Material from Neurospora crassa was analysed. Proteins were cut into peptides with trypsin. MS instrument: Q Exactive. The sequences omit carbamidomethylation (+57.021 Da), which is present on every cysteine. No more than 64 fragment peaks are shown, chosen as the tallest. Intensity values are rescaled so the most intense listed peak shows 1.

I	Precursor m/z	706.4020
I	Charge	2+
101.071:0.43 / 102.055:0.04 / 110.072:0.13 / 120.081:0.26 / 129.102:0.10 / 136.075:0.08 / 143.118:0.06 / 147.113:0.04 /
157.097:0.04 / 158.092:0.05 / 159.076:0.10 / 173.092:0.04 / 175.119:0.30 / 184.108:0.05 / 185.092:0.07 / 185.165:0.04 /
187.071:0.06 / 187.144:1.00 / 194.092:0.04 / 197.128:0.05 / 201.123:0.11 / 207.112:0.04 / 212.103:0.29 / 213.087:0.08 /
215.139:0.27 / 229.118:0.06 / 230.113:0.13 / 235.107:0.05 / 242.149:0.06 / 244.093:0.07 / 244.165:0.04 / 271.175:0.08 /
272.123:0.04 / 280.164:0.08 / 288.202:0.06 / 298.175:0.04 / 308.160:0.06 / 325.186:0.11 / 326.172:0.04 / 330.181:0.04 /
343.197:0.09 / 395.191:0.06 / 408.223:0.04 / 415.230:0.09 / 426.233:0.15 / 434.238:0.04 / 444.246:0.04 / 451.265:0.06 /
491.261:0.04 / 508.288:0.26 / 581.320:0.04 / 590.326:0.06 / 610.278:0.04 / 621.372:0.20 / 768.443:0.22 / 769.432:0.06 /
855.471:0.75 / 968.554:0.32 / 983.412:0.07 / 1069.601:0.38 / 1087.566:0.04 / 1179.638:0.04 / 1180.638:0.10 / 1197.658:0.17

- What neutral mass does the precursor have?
  By the relation M = (m/z − 1.00728) × 2, M is 1410.789 Da.

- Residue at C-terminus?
  Residue: arginine (R).

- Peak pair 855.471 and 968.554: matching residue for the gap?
  The gap comes to 113.083. The residue that fits is leucine or isoleucine (L/I), residue mass 113.084.

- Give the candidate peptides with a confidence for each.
  TLQTISFLGYLR [99%]

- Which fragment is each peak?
  101.071  imm. Q
120.081  imm. F
136.075  imm. Y
158.092  y1-NH3
175.119  y1
187.144  a2
197.128  b2-H2O
201.123  int(IS)
207.112  int(SF-CO)
212.103  int(QT-H2O)
215.139  b2
230.113  int(QT)
235.107  int(SF)
242.149  int(LQ)
271.175  y2-NH3
288.202  y2
325.186  b3-H2O
326.172  b3-NH3
343.197  b3
426.233  b4-H2O
434.238  y3-NH3
444.246  b4
451.265  y3
491.261  y4-NH3
508.288  y4
590.326  y10-H2O^2+
621.372  y5
768.443  y6
855.471  y7
968.554  y8
1069.601  y9
1179.638  y10-H2O
1180.638  y10-NH3
1197.658  y10